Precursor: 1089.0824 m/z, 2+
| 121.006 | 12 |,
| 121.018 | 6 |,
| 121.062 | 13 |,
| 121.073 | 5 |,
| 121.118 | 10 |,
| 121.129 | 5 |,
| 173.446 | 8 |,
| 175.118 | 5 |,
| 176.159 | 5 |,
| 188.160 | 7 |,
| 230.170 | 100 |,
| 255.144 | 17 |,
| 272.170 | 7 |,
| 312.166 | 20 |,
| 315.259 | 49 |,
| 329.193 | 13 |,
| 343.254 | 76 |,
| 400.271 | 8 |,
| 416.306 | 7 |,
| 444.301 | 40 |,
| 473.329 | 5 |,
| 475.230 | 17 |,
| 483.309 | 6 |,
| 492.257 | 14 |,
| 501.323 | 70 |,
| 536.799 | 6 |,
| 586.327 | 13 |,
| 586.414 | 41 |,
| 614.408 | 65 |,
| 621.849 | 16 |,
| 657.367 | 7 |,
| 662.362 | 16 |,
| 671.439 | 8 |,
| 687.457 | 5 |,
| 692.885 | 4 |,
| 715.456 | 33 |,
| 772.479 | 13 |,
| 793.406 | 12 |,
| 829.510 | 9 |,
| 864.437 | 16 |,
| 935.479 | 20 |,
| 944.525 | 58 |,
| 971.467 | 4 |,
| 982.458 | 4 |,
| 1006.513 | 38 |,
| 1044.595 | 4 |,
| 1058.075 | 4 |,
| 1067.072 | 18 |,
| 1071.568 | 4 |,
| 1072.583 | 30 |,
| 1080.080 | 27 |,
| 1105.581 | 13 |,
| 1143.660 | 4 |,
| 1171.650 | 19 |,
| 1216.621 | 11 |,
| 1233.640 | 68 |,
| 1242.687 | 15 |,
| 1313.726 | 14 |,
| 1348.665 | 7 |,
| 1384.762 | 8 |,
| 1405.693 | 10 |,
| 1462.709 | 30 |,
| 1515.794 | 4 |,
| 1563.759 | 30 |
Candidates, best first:
1) [+229.1629]-LTGITGGDQVAAAMGIYGPR (confidence 99%)
Modified residues: a TMT 6/10/11-plex tag on the N-terminus | Explained intensity: 86% | Protein match: Sedoheptulose-1,7-bisphosphatase, chloroplastic (At3g55800, P46283) | Location: 203-222 | Stretches of unproven order: G15-I16
Annotated peaks:
* 175.118 = y_1
* 230.170 = intact tag
* 255.144 = y_2-17
* 272.170 = y_2
* 312.166 = y_3-17
* 315.259 = a_1
* 329.193 = y_3
* 343.254 = b_1
* 416.306 = a_2
* 444.301 = b_2
* 473.329 = a_3
* 475.230 = y_4-17
* 483.309 = b_3-18
* 492.257 = y_4
* 501.323 = b_3
* 586.414 = a_4
* 614.408 = b_4
* 662.362 = y_6
* 687.457 = a_5
* 715.456 = b_5
* 772.479 = b_6
* 793.406 = y_7
* 864.437 = y_8
* 935.479 = y_9
* 944.525 = b_8
* 1006.513 = y_10
* 1044.595 = a_9
* 1072.583 = b_9
* 1080.080 = parent-18^2
* 1105.581 = y_11
* 1143.660 = a_10
* 1171.650 = b_10
* 1216.621 = y_12-17
* 1233.640 = y_12
* 1242.687 = b_11
* 1313.726 = b_12
* 1348.665 = y_13
* 1384.762 = b_13
* 1405.693 = y_14
* 1462.709 = y_15
* 1515.794 = b_14
* 1563.759 = y_16

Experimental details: The biological source of the sample is Arabidopsis thaliana. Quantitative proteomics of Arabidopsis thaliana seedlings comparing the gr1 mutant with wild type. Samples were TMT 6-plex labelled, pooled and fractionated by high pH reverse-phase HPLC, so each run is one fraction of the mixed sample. The sample: material: seedling. The peptides come from proteins digested with trypsin. MS/MS on Q Exactive, fragmentation by HCD.